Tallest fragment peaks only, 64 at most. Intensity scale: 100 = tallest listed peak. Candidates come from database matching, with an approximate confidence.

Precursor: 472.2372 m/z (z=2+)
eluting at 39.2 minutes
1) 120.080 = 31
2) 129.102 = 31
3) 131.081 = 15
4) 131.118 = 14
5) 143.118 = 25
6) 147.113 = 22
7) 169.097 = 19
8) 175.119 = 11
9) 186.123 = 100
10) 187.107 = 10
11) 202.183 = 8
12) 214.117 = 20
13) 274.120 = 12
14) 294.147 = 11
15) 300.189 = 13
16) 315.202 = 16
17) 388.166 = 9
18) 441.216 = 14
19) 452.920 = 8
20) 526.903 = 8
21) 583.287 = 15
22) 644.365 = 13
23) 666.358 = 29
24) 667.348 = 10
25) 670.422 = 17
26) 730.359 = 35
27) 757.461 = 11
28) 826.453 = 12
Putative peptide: NVFAAFM(ox)K
Chance of being right: 99%
Alternative assignments: none in contention
Modified residues: oxidation on M7; Elemental formula: C44H66N10O11S; Theoretical neutral mass: 942.4633 Da; Matched intensity: 57%; Backbone bonds with an ion: 5 of 7; Measured neutral mass: 942.460 Da; Order not fixed by the main ion series: N1-V2
Peak labels:
147.113: y1
294.147: y2
441.216: y3
583.287: y5
730.359: y6
214.117: b2
129.102: y1-H2O
666.358: y6-CH4SO
186.123: a2
120.080: F immonium

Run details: The analysed material came from Caenorhabditis elegans. The sample: material: embryos; treatment: heat stress (26 °C); extract: GFP-Trap immunoprecipitation. Protease used: trypsin. Mass spectrometer Orbitrap Exploris 480, fragmentation HCD.